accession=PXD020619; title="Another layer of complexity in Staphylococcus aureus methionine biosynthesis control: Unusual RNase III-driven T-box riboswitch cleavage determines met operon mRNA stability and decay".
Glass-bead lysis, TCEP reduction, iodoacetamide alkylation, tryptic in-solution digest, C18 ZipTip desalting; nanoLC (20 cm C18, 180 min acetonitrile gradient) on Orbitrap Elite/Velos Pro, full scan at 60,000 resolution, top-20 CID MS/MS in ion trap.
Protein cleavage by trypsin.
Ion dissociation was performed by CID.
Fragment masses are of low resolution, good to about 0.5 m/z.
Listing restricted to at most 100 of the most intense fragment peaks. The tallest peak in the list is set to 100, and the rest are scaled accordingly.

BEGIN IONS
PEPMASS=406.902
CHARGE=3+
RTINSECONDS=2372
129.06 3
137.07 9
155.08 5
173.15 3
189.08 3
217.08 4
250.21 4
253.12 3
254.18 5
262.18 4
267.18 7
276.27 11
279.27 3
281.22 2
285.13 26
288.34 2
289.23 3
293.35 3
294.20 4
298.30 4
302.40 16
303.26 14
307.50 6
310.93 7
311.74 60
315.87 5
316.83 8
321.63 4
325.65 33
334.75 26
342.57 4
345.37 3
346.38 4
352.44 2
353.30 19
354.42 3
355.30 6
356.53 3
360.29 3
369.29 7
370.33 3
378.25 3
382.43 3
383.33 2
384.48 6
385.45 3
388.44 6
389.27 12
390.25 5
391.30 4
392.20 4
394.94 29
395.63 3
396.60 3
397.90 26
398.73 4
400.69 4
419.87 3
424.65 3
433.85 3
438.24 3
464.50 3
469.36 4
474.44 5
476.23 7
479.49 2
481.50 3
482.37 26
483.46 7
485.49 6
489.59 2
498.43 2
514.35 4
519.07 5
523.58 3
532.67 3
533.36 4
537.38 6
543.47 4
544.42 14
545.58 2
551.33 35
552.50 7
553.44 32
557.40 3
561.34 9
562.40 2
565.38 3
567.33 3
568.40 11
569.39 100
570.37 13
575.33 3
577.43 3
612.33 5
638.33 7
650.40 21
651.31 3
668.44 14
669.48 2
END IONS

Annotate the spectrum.
ion	m/z
y3 +VVK[+8.0142]	353.30
y4 +E	482.37
y5 +S	569.39
y5 2+	285.13
y6 +V	668.44
y6 2+	334.75
y10 2+	553.44
b2 +LK[+8.0142]	250.21
b5 +DGE	551.33
b6 +V	650.40
b6 2+	325.65
y1-H2O	137.07
y10-H2O 2+	544.42
b5 2+ or y5-H2O 2+	276.27
y3 M+1	354.42
b5 M+1	552.50
y5 M+1	570.37
b6 M+1	651.31
y6 M+1	669.48

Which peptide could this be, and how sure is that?
LK[+8.0142]DGEVSEVVK[+8.0142]
ID confidence: 99%

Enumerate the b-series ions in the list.
b2, b5 and b6.

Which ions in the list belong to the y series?
y3, y4, y5, y6 and y10.

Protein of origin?
Foldase protein PrsA (prsA, A6QI23), residues 223 to 233.